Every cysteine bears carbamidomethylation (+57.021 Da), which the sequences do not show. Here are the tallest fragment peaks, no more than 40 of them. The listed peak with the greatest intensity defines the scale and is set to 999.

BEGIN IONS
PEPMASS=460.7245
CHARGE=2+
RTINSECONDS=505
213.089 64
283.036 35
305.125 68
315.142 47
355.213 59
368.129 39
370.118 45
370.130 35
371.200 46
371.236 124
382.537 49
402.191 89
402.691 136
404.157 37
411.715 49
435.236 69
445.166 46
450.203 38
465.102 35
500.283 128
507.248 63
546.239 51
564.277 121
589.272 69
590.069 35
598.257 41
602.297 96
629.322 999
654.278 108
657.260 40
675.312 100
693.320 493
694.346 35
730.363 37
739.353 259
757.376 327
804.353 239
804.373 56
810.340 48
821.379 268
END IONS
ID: VQEELM[+15.9949]R [high]
Protein match: Cytochrome P450 (CYP2S1, A0AAF6DLT2)
Taxon: Bos taurus
Measured neutral mass: 919.434 Da
Fragment ions: 305.125 (y2-17); 402.191 (y6-18^2); 435.236 (y3); 500.283 (y4-64); 564.277 (y4); 629.322 (y5-64); 675.312 (y5-18); 693.320 (y5); 804.353 (y6-17); 821.379 (y6)

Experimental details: Sample: Bos taurus. Conditions of this sample: strain: Holstein (donor dams); material: pooled embryos; setting: developed in vivo; time: blastocyst. Enzyme used for proteolysis: trypsin. These spectra were measured on timsTOF Pro.